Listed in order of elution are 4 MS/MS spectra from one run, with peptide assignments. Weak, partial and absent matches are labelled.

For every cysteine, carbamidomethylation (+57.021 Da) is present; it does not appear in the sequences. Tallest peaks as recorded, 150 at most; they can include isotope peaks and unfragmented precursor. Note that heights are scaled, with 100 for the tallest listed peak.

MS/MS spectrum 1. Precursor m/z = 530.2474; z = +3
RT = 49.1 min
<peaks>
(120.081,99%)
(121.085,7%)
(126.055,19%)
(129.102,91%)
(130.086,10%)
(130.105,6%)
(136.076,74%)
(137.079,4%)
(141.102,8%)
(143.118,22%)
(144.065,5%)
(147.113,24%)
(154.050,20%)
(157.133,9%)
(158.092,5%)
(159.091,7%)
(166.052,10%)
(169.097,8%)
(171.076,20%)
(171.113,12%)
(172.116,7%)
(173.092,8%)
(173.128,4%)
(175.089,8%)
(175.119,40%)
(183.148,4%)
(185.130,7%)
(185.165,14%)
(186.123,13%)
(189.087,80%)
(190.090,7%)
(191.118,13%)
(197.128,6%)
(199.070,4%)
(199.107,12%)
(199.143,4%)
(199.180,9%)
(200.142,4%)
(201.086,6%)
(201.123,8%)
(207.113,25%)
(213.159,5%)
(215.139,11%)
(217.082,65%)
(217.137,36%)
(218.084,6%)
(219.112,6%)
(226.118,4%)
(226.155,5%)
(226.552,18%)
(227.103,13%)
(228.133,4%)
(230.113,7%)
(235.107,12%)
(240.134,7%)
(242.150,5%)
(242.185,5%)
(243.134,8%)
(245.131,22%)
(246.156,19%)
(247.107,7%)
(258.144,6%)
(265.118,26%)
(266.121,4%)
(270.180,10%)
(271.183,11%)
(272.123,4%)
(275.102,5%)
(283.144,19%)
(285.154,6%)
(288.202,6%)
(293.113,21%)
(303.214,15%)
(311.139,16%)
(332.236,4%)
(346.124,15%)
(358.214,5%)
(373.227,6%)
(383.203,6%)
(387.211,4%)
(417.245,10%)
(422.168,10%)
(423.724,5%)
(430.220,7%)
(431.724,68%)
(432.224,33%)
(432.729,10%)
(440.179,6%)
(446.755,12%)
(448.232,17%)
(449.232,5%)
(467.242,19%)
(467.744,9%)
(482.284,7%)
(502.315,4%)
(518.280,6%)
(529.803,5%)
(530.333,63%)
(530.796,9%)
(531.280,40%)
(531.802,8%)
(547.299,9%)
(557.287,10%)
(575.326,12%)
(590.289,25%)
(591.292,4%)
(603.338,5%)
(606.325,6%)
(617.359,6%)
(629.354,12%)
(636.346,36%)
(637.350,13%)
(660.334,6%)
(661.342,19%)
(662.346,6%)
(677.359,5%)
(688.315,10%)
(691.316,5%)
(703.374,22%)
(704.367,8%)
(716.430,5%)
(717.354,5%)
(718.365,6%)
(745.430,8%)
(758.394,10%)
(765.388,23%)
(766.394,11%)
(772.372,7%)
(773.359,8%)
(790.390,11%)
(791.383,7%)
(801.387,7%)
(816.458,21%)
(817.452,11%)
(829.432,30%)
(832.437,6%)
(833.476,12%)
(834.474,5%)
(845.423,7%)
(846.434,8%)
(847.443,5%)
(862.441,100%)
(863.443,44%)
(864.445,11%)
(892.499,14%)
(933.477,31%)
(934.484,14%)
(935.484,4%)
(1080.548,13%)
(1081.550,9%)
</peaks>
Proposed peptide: SEEYFAPEGFEKR
P(correct): 99%
Lower-ranked matches: nothing close
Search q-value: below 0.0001
Protein match: Uncharacterized protein (Ferpe_0003, H9U9H3)
Species: Fervidobacterium pennivorans
Observed mass: 1587.720 Da
Cleavage: one end was not made by the enzyme
Labelled peaks: Imm-F at 120.081 | Imm-F isotope at 121.085 | Imm-Y at 136.076 | Imm-Y isotope at 137.079 | y1-NH3 at 158.092 | y1 at 175.119 | a2 at 189.087 | a2 isotope at 190.090 | b2-H2O at 199.070 | b2 at 217.082 | b2 isotope at 218.084 | y2 at 303.214 | b3 at 346.124 | int EYF-H2O at 422.168 | y7 2+ at 431.724 | y7 2+ isotope at 432.224 | y7 2+ 2nd isotope at 432.729 | int EYF at 440.179 | y8 2+ at 467.242 | y8 2+ isotope at 467.744 | y5 at 636.346 | y5 isotope at 637.350 | y6 at 765.388 | y6 isotope at 766.394 | y7-NH3 at 845.423 | y7 at 862.441 | y7 isotope at 863.443 | y7 2nd isotope at 864.445 | y8 at 933.477 | y8 isotope at 934.484 | y8 2nd isotope at 935.484 | y9 at 1080.548 | y9 isotope at 1081.550

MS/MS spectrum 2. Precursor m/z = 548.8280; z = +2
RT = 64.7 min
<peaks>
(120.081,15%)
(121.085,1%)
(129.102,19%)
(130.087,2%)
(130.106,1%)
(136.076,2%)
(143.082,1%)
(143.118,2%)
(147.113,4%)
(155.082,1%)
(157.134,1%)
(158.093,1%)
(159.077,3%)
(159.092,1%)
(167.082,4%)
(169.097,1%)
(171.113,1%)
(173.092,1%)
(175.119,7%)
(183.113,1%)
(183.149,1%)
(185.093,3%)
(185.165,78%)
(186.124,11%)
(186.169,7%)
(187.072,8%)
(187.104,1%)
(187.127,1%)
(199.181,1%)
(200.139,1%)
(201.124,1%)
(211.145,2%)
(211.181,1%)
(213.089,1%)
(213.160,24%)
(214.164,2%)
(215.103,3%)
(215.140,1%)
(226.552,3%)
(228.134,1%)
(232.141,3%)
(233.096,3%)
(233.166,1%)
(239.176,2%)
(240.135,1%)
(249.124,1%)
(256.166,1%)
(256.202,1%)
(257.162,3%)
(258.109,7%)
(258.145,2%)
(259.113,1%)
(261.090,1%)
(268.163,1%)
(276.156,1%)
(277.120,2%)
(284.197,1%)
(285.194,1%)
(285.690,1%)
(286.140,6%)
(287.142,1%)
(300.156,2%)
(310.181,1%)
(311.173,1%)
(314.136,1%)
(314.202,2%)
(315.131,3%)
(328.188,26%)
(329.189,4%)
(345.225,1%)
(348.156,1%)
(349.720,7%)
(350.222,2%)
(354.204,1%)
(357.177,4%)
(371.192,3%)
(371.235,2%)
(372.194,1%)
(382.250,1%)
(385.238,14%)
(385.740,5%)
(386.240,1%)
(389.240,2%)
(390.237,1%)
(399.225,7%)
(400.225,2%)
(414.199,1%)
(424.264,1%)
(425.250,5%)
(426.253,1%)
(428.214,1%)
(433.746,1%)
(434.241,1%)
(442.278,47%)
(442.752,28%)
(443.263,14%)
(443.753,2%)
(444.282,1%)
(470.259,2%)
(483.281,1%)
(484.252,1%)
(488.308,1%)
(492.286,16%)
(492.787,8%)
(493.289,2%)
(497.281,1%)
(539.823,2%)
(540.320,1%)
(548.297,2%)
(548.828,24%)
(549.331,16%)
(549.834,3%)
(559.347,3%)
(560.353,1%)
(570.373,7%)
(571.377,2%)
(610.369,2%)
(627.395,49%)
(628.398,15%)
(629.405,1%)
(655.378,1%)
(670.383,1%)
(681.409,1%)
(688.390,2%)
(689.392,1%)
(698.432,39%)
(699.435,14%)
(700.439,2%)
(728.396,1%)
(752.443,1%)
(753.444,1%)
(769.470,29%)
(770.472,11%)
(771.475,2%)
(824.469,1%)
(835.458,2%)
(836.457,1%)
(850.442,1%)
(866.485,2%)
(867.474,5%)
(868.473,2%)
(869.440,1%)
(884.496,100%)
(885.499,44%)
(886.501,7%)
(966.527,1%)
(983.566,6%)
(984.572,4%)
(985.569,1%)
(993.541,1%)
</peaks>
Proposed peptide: LVDAAGKPLGR
P(correct): 99%
Lower-ranked matches: nothing close
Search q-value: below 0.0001
Protein match: Large ribosomal subunit protein uL13 (rplM, H9U9R4)
Species: Fervidobacterium pennivorans
Observed mass: 1095.641 Da
Cleavage: one end was not made by the enzyme
Labelled peaks: int AA at 143.082 | int LG-CO at 143.118 | y1-NH3 at 158.093 | int DA-CO at 159.077 | int LG at 171.113 | y1 at 175.119 | int PL-CO at 183.149 | a2 at 185.165 | int GK at 186.124 | a2 isotope at 186.169 | int DA at 187.072 | int PL at 211.145 | b2 at 213.160 | b2 isotope at 214.164 | int VD at 215.103 | y2 at 232.141 | int AGK at 257.162 | int DAA at 258.109 | int DAA isotope at 259.113 | y5 2+ at 285.690 | int VDA at 286.140 | int VDA isotope at 287.142 | y6 2+ at 314.202 | int DAAG at 315.131 | b3 at 328.188 | b3 isotope at 329.189 | y3 at 345.225 | y7 2+ at 349.720 | y7 2+ isotope at 350.222 | int VDAA at 357.177 | y8 2+ at 385.238 | y8 2+ isotope at 385.740 | y8 2+ 2nd isotope at 386.240 | b4 at 399.225 | b4 isotope at 400.225 | y4-NH3 at 425.250 | y4-NH3 isotope at 426.253 | y9-H2O 2+ at 433.746 | y9-NH3 2+ at 434.241 | y4 at 442.278 | y9 2+ at 442.752 | b5 at 470.259 | y10-H2O 2+ at 483.281 | y10 2+ at 492.286 | y10 2+ isotope at 492.787 | y10 2+ 2nd isotope at 493.289 | precursor-H2O 2+ at 539.823 | precursor-H2O 2+ isotope at 540.320 | precursor 2+ at 548.828 | precursor 2+ isotope at 549.331 | precursor 2+ 2nd isotope at 549.834 | y5 at 570.373 | y5 isotope at 571.377 | y6-NH3 at 610.369 | y6 at 627.395 | y6 isotope at 628.398 | y6 2nd isotope at 629.405 | b7 at 655.378 | y7-NH3 at 681.409 | y7 at 698.432 | y7 isotope at 699.435 | y7 2nd isotope at 700.439 | y8 at 769.470 | y8 isotope at 770.472 | y8 2nd isotope at 771.475 | y9-H2O at 866.485 | y9-NH3 at 867.474 | y9-NH3 isotope at 868.473 | y9 at 884.496 | y9 isotope at 885.499 | y9 2nd isotope at 886.501 | y10 at 983.566 | y10 isotope at 984.572 | y10 2nd isotope at 985.569

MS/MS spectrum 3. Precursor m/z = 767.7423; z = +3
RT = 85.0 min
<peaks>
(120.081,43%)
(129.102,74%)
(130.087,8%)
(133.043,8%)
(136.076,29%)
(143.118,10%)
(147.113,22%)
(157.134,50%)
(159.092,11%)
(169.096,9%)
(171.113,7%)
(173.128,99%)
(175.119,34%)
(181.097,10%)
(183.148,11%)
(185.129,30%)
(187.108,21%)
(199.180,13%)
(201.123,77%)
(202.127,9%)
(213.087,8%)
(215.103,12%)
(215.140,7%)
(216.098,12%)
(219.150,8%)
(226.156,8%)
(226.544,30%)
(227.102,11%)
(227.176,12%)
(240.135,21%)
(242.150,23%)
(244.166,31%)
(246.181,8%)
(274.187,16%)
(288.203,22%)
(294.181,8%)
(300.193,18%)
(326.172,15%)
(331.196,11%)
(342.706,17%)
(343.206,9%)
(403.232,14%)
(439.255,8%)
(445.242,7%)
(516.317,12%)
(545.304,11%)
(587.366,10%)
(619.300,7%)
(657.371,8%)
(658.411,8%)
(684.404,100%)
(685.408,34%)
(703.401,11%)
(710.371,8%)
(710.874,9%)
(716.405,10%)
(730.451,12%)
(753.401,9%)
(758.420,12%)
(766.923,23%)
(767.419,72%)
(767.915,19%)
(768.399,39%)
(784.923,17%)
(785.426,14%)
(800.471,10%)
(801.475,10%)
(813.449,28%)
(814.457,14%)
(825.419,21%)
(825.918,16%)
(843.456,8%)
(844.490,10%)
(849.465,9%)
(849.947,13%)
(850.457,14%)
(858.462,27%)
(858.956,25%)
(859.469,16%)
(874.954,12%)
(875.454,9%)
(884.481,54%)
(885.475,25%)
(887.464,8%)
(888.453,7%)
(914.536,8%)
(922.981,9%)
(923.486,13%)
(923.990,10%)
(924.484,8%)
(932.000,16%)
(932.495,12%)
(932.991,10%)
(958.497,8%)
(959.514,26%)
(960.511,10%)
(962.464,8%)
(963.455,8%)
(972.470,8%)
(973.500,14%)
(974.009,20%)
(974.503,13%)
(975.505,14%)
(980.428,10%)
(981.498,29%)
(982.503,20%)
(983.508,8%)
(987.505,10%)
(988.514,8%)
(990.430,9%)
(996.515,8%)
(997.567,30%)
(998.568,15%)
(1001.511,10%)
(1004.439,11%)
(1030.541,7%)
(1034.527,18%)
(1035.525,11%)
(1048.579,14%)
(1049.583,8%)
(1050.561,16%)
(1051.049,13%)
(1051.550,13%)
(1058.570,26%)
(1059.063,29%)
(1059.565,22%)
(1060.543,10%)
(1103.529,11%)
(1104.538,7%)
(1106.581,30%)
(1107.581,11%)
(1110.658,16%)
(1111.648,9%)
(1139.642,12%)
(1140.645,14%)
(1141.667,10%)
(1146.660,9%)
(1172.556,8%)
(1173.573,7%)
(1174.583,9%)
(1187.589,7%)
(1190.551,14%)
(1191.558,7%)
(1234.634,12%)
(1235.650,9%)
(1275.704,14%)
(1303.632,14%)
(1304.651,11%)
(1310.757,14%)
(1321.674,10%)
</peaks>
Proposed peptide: SIVFM[Oxidation]DSGHSLLLAEPALEVR as its M+1 isotope
P(correct): 45%
Lower-ranked matches: SIVFM[Oxidation]DSGHSLLLAEPAIEVR as its M+1 isotope (45%)
The sequence fits with Ile and with Leu.
Observed mass: 2300.205 Da (M+1 peak)
Labelled peaks for the leading candidate: Imm-F at 120.081 | a2 at 173.128 | y1 at 175.119 | b2 at 201.123 | b2 isotope at 202.127 | y2 at 274.187 | y5 2+ at 294.181 | b3 at 300.193 | y6 2+ at 342.706 | y6 2+ isotope at 343.206 | y3 at 403.232 | y4 at 516.317 | y6 at 684.404 | y6 isotope at 685.408 | y7 at 813.449 | y7 isotope at 814.457 | y8 at 884.481 | b9 at 990.430 | y9 at 997.567 | y9 isotope at 998.568 | y19 2+ at 1050.561 | y10 at 1110.658 | b11-H2O at 1172.556 | b11 at 1190.551 | b11 isotope at 1191.558 | b12 at 1303.632 | y12 at 1310.757

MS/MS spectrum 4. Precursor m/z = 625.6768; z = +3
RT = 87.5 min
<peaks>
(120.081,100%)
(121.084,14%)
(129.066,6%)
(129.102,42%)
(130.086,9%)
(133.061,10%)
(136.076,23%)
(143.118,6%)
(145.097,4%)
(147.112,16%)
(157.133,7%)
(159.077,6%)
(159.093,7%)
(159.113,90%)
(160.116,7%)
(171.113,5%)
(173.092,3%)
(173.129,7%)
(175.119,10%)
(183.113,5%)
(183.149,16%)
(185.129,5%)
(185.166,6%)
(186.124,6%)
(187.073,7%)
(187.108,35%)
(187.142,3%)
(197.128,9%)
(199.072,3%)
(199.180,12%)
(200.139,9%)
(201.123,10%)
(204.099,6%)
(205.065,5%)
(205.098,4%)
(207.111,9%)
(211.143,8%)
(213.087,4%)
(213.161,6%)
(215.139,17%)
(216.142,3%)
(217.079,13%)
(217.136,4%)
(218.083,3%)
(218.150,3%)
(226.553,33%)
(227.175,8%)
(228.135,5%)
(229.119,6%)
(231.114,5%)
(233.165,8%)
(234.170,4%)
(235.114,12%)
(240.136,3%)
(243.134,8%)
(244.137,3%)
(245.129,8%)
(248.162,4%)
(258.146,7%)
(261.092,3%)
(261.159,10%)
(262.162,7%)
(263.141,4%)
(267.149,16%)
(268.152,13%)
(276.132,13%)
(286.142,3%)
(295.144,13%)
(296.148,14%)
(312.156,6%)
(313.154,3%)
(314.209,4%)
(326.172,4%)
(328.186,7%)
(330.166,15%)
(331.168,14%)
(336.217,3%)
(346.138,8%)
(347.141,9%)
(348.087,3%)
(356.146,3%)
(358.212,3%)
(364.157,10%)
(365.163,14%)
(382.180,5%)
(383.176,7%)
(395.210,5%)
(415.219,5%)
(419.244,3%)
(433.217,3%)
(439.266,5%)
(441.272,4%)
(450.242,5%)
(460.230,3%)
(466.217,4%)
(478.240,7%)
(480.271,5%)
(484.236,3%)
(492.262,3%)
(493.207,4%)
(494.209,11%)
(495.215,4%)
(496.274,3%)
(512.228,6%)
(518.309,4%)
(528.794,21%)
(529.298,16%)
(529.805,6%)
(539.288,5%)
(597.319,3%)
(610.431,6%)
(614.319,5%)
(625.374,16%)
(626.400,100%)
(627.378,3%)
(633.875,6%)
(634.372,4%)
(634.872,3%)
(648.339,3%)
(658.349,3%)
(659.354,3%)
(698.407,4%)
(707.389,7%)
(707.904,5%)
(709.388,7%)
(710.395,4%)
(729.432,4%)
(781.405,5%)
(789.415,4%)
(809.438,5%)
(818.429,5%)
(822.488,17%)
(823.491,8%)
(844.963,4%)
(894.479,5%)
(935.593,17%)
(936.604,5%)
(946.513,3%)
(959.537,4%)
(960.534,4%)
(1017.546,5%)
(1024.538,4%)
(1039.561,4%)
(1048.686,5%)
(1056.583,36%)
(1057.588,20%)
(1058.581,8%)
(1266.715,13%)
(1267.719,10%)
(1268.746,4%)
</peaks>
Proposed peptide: SVAGFFPIPHLAVYGATK
P(correct): 99%
Lower-ranked matches: nothing close
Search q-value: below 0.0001
Protein match: Short-chain dehydrogenase (Ferpe_0626, H9UB62)
Species: Fervidobacterium pennivorans
Observed mass: 1874.009 Da
Cleavage: one end was not made by the enzyme
Labelled peaks: Imm-F at 120.081 | Imm-F isotope at 121.084 | y1-H2O at 129.102 | y1-NH3 at 130.086 | Imm-Y at 136.076 | y1 at 147.112 | a2 at 159.113 | a2 isotope at 160.116 | b2 at 187.108 | int VAG at 228.135 | b3-H2O at 240.136 | y2 at 248.162 | b3 at 258.146 | int AGF at 276.132 | y4-H2O at 358.212 | int PHLA at 419.244 | y9 2+ at 480.271 | int PHLAV at 518.309 | y10 2+ at 528.794 | y10 2+ isotope at 529.298 | y10 2+ 2nd isotope at 529.805 | y5 at 539.288 | y12 2+ at 633.875 | y12 2+ isotope at 634.372 | y12 2+ 2nd isotope at 634.872 | y13 2+ at 707.389 | y7 at 709.388 | y7 isotope at 710.395 | y15 2+ at 809.438 | y8 at 822.488 | y8 isotope at 823.491 | y16 2+ at 844.963 | y17 2+ at 894.479 | y9 at 959.537 | y9 isotope at 960.534 | y10-NH3 at 1039.561 | y10 at 1056.583 | y10 isotope at 1057.588 | y12 at 1266.715 | y12 isotope at 1267.719

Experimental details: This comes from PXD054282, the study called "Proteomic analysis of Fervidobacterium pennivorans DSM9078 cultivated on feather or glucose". The sample was taken from Fervidobacterium pennivorans DSM 9078. Experimental condition: strain: DSM 9078; genome: CP003260. Proteins were proteolysed with trypsin. Run on Orbitrap Exploris 480.